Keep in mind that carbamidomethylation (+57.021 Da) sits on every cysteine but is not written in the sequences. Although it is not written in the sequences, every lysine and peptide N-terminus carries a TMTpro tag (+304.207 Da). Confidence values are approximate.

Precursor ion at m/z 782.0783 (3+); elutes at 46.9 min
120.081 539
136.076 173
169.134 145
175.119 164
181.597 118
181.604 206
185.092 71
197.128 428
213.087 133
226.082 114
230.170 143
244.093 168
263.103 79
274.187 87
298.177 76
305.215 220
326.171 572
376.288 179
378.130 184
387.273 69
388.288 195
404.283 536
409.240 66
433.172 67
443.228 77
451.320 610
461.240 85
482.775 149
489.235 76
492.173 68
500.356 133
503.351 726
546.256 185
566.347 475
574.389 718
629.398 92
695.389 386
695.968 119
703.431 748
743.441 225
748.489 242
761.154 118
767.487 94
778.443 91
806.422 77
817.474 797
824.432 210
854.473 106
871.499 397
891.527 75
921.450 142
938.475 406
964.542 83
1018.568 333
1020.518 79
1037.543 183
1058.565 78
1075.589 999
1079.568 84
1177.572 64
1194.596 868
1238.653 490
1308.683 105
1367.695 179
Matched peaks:
* 1194.596 = b(8)
* 817.474 = b(5)
* 703.431 = b(4)
* 503.351 = b(2)
* 574.389 = b(3)
* 451.320 = y(1)
* 120.081 = immonium F
* 404.283 = b(1)
* 566.347 = y(2)
* 938.475 = y(5)
* 695.389 = y(3)
* 305.215 = cleaved tag
* 824.432 = y(4)
* 378.130 = FDD internal
* 1037.543 = y(6)
* 376.288 = a(1)
* 244.093 = EN internal
* 226.082 = EN-H2O internal
* 1079.568 = b(7)
* 964.542 = b(6)
* 1020.518 = y(6)-NH3
* 263.103 = FD internal
* 806.422 = y(4)-H2O
* 492.173 = NFDD internal
* 1177.572 = b(8)-NH3
Putative peptide: VVAENFDDIVNEEDK [0.99]
PTMs: only the fixed ones
Calculated mass: 2343.2091 Da
Explained intensity: 54%
Bond coverage: 14 of 14
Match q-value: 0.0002
Protein: Protein disulfide-isomerase A3 (Pdia3, P27773)
Protein's organism: Mus musculus
Observed mass: 2343.213 Da
Termini: one end was not made by the enzyme

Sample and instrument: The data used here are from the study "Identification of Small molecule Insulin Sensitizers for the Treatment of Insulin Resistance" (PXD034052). Organism of origin: Mus musculus. Conditions of this sample: multiplex: pooled TMTpro-16plex channels of mixed experimental conditions. The digest was prepared with trypsin. Mass spectrometer Orbitrap Eclipse, fragmentation HCD.